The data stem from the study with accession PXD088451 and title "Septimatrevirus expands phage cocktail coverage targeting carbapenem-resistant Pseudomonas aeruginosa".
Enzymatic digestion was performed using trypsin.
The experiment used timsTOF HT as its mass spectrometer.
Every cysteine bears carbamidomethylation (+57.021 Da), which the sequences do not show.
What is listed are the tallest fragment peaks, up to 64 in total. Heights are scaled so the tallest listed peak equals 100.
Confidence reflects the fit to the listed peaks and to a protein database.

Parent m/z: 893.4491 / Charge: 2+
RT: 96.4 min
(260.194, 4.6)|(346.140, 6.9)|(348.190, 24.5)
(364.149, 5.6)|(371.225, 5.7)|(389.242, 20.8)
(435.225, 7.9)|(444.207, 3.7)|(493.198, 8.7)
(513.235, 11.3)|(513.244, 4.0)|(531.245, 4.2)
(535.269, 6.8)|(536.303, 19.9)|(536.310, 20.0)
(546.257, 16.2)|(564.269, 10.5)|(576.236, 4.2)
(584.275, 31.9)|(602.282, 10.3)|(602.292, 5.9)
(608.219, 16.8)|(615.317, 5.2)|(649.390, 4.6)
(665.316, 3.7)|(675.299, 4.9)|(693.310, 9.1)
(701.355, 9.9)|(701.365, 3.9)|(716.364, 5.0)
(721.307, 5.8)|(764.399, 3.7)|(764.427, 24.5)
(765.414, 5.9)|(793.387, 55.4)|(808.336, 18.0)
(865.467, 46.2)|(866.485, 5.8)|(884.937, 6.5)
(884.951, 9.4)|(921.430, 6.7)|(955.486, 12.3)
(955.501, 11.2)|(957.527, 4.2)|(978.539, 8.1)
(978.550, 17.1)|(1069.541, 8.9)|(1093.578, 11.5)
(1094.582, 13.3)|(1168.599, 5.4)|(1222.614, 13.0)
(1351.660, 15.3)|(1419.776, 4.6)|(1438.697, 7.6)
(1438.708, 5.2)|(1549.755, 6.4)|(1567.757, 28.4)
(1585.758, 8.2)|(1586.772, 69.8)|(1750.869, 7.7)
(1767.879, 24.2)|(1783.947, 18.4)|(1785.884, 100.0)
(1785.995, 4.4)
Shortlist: {"TVFSEEDLTDLFELK": "99%"}
Mass error: +6.5 ppm
Intensity explained: 58%
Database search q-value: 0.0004
Precursor neutral mass: 1784.884 Da
Cleavage: one end was not made by the enzyme
Fragment annotation: 260.194 -> y2+, 346.140 -> int FSE-H2O, 348.190 -> b3+, 364.149 -> int FSE, 371.225 -> y3-H2O+, 389.242 -> y3+, 435.225 -> b4+, 536.310 -> y4+, 546.257 -> b5-H2O+, 564.269 -> b5+, 649.390 -> y5+, 665.316 -> a6+, 675.299 -> b6-H2O+, 693.310 -> b6+, 764.427 -> y6+, 793.387 -> y13++, 808.336 -> b7+, 865.467 -> y7+, 884.937 -> precursor-NH3++, 921.430 -> b8+, 978.550 -> y8+, 1093.578 -> y9+, 1094.582 -> y9+ 13C, 1222.614 -> y10+, 1351.660 -> y11+, 1438.697 -> y12+, 1567.757 -> y13-H2O+, 1585.758 -> y13+, 1785.884 -> precursor+